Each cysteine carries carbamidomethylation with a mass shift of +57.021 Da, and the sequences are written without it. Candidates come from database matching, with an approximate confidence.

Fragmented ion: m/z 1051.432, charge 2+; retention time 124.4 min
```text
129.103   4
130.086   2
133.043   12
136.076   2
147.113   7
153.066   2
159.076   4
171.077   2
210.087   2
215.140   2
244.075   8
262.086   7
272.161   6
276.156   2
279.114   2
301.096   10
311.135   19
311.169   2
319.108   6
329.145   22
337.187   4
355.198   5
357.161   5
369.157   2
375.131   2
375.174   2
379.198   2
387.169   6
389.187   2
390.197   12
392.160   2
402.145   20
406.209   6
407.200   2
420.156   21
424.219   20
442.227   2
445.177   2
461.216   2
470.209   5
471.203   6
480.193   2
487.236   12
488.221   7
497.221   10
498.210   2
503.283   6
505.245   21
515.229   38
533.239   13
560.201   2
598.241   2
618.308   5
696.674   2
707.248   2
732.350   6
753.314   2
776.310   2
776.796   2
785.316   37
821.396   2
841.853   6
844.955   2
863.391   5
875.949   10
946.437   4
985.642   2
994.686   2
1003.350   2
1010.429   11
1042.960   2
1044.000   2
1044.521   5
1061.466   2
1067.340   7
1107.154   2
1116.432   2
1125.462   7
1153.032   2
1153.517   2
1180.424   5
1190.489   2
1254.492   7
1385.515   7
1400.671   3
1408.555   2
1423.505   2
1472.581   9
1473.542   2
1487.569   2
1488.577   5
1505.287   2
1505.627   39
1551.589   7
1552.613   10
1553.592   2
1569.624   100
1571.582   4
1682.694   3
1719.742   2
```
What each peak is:
147.113 → y1 +K
276.156 → y2 +E
390.197 → y3 +N
503.283 → y4 +I
618.308 → y5 +D
732.350 → y6 +N
863.391 → y7 +M
1010.429 → y8 +M(+15.99)
1125.462 → y9 +D
1254.492 → y10 +E
1472.581 → y12 +SM
1569.624 → y13 +P
785.316 → y13++
1682.694 → y14 +L
841.853 → y14++
159.076 → b2 +GT
319.108 → b3 +C
420.156 → b4 +T
533.239 → b5 +L
129.103 → y1-H2O
130.086 → y1-NH3
946.437 → y8-CH4SO
1505.627 → y13-CH4SO
1551.589 → y13-H2O
1552.613 → y13-NH3
753.314 → y13-CH4SO++
776.310 → y13-H2O++
776.796 → y13-NH3++
301.096 → b3-H2O
402.145 → b4-H2O
515.229 → b5-H2O
392.160 → a4
505.245 → a5
215.140 → int(TL)
244.075 → int(TC-H2O)
262.086 → int(TC)
445.177 → int(PSME)
560.201 → int(PSMED)
133.043 → immonium C(cam)
Best match: GTCTLPSMEDM(+15.99)MNDINEK
Confidence: probable, 95%
Modified residues: oxidation on M11
Elemental formula: C82H136N22O34S4
Cleavages seen: 15 of 17
Protein's organism: Homo sapiens
Measured neutral mass: 2100.849 Da

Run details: The analysed material came from Homo sapiens. Proteins were digested with trypsin. The data were collected using HCD fragmentation.